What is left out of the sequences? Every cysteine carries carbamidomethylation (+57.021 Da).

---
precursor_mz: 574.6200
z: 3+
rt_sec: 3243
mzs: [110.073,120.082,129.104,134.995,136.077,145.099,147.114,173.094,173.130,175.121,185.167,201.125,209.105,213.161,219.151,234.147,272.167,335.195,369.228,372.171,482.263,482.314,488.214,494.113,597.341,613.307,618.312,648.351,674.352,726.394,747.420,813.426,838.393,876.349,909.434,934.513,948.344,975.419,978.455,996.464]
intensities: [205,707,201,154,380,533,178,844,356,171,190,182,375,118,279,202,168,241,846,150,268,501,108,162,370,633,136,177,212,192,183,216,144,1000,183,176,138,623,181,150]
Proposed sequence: FVAHYYGASLMFTSK
ID confidence: firm
Elemental formula: C82H116N18O21S
Share of listed intensity explained: 38%
Cleavages seen: 9 of 14
Source protein: Cytoplasmic dynein 2 light intermediate chain 1 (DYNC2LI1, Q8TCX1)
Precursor neutral mass: 1720.838 Da
Stretches of unproven order: F1-Y5, Y6-G7
Interpreted peaks:
* 120.082 = Imm-F
* 613.307 = y5
* 136.077 = Imm-Y
* 219.151 = a2
* 482.263 = y4
* 335.195 = y3
* 813.426 = y7
* 110.073 = Imm-H
* 234.147 = y2
* 129.104 = y1-H2O
* 726.394 = y6
* 909.434 = b8
* 978.455 = b9-H2O
* 147.114 = y1
* 996.464 = b9
* 372.171 = internal AHY
* 838.393 = b7
* 618.312 = b5

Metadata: Sample organism: Homo sapiens. Proteins were proteolysed with trypsin. Fragmentation | HCD.